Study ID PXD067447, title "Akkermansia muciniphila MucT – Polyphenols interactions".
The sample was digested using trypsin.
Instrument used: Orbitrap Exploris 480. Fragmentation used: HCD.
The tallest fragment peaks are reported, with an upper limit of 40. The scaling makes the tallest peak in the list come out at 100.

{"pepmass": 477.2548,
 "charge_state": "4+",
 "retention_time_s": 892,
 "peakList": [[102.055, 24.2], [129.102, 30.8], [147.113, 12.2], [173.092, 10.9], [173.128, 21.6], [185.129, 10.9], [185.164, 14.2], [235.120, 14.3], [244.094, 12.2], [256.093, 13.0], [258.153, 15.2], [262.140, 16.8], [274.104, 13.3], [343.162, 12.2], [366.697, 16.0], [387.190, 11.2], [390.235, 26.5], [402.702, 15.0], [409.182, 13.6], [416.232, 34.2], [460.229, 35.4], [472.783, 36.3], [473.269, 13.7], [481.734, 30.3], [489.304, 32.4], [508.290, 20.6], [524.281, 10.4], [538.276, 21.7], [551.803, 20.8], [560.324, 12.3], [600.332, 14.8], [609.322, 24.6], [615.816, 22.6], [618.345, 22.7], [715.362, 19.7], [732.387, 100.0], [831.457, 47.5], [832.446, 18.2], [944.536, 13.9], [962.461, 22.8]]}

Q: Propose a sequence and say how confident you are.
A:
* KKMTAEDSALVNEVKDK (99%)

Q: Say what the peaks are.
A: 102.055 (immonium E), 129.102 (b2^2+), 147.113 (y1), 173.092 (internal TA), 185.129 (internal AL), 244.094 (internal NE), 256.093 (internal DSA-H2O), 262.140 (y2), 274.104 (internal DSA), 343.162 (internal VNE), 366.697 (y6^2+), 387.190 (internal DSAL), 390.235 (y3), 402.702 (b7^2+), 416.232 (y7^2+), 481.734 (b9^2+), 489.304 (y4), 508.290 (y9^2+), 538.276 (b10^2+), 551.803 (y10^2+), 560.324 (b5), 600.332 (y5-H2O), 609.322 (y11^2+), 618.345 (y5), 715.362 (y6-NH3), 732.387 (y6), 831.457 (y7), 944.536 (y8), 962.461 (b9)

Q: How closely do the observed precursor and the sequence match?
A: The error is +1.2 ppm relative to the theoretical m/z of 477.2542.

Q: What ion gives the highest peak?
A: At m/z 732.387 the ion is y6, which denotes the last 6 residues (NEVKDK), charge 1+.